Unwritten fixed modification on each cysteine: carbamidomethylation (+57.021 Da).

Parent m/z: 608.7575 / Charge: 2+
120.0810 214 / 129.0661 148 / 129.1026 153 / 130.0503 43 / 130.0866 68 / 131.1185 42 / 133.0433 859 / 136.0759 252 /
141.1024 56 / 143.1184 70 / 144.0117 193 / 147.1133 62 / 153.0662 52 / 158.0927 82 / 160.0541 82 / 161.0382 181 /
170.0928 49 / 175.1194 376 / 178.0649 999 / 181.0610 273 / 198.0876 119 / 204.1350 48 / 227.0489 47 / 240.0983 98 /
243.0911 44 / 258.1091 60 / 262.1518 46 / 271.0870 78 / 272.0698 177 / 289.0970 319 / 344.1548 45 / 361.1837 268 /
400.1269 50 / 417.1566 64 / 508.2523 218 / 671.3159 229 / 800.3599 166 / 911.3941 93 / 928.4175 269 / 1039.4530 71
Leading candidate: CQQEYFGER, 99%
Modified residues: only the fixed ones; Monoisotopic mass: 1215.4979 Da; Error: +2.1 ppm; Share of listed intensity explained: 59%; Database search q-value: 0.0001; Taxon: Homo sapiens; Measured neutral mass: 1215.500 Da
Matched peaks: y1 at 175.1194, y3 at 361.1837, y4 at 508.2523, y5 at 671.3159, y6 at 800.3599, y7 at 928.4175, b2 at 289.0970, b3 at 417.1566, y1-17 at 158.0927, y3-17 at 344.1548, y7-17 at 911.3941, y8-17 at 1039.4530, b2-18 at 271.0870, b2-17 at 272.0698, b3-17 at 400.1269, a1 at 133.0433, internal QE-18 at 240.0983, internal QE at 258.1091, immonium F at 120.0810, immonium Y at 136.0759

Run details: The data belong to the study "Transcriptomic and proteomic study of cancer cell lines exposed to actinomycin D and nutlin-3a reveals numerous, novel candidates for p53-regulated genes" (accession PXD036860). This one is from Homo sapiens. Recorded for this sample: strain: A549; time: 48 h; medium: DMEM + 10% FBS 24 h, then serum-free DMEM 24 h. Digestion enzyme: trypsin. Spectra were acquired by HCD fragmentation; the instrument was Q Exactive.